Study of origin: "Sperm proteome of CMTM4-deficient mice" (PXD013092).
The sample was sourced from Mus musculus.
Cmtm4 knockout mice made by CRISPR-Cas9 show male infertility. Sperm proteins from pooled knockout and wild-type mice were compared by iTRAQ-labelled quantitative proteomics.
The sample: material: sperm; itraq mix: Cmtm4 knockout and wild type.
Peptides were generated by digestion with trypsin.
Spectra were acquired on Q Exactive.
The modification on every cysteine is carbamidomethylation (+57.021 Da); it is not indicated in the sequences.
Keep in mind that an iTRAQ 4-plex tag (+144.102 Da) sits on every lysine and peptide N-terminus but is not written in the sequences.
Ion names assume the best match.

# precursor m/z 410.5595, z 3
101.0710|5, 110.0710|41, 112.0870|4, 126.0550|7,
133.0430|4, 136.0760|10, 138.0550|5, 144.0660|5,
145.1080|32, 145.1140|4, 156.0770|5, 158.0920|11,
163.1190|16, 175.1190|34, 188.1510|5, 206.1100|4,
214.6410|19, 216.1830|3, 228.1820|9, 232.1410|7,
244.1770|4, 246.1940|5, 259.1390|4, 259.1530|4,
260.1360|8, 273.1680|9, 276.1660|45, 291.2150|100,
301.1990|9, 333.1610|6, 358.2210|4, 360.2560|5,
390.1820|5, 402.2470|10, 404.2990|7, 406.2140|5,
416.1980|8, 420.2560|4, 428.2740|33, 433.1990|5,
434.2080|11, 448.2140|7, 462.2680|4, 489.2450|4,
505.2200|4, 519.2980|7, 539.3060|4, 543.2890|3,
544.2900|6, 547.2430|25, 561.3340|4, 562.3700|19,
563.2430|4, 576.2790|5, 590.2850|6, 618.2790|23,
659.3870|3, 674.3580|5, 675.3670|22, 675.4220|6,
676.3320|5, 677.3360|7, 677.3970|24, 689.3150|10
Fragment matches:
ion	m/z
y1	291.22
y2	428.27
y2^2	214.64
b1	273.17
b2	433.20
b3	547.24
b4	618.28
b5	689.32
a4	590.29
imm. Q	101.07
imm. H	110.07
imm. C(cam)	133.04
whole tag	145.11
Top candidate: QCNAAIHK - very high, 99%
Chemical formula: C46[13C]6H88N16[15N]2O14S
Mass error: -1.9 ppm
Explained intensity: 43%
Bonds covered: 7 of 7
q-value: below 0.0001
Precursor neutral mass: 1228.657 Da
Order taken from the database: none